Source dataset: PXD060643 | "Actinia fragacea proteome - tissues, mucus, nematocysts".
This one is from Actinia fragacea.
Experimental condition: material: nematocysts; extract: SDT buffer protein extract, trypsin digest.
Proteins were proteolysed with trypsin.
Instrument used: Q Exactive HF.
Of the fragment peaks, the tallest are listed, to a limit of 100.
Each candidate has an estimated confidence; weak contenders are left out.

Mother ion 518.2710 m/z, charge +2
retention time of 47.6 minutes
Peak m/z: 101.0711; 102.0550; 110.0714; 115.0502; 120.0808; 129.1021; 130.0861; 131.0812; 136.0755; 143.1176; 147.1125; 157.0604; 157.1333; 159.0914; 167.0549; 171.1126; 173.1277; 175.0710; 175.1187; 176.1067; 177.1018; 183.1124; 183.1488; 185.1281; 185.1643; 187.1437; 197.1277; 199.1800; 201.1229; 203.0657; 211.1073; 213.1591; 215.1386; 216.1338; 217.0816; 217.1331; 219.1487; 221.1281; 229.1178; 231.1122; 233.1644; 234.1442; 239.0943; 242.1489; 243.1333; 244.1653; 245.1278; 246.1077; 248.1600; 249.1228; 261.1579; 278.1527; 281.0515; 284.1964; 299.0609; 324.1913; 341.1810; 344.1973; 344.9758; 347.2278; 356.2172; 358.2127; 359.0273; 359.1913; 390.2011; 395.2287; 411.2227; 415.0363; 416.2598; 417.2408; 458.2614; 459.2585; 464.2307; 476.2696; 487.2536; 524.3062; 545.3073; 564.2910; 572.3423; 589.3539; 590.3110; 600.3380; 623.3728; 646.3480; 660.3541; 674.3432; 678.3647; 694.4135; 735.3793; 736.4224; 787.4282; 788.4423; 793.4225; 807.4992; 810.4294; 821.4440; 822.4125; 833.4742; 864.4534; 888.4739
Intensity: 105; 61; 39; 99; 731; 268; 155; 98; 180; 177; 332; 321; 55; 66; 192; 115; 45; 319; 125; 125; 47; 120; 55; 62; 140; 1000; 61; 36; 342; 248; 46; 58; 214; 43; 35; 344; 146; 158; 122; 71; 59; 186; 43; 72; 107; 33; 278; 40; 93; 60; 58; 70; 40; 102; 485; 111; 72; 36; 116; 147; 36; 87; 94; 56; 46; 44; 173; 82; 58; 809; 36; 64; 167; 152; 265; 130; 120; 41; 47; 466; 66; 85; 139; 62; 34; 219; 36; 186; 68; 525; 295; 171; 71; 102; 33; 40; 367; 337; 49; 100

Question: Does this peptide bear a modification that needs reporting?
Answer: No, none.

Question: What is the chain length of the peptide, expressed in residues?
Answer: The peptide has 9 residues.

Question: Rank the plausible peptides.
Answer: SDPFLEISK (very high, 99%)

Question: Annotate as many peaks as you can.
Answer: 417.2408 -> y7++, 120.0808 -> immonium F, 736.4224 -> y6, 589.3539 -> y5, 833.4742 -> y7, 147.1125 -> y1, 175.0710 -> a2, 129.1021 -> y1-H2O, 487.2536 -> internal PFLE, 203.0657 -> b2, 234.1442 -> y2, 130.0861 -> y1-NH3, 476.2696 -> y4, 347.2278 -> y3, 358.2127 -> internal PFL, 600.3380 -> internal PFLEI, 102.0550 -> immonium E, 390.2011 -> internal FLE, 216.1338 -> y2-H2O, 458.2614 -> y4-H2O, 356.2172 -> internal LEI

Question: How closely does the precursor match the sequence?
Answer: Against the calculated m/z of 518.2715, the error is -0.9 ppm.

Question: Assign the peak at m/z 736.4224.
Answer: The m/z 736.4224 peak is y6, meaning the last 6 residues (FLEISK), charge 1+.

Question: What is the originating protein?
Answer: Copine-3 (LOC116306839, A0A6P8J029, Actinia tenebrosa), residues 156 to 164.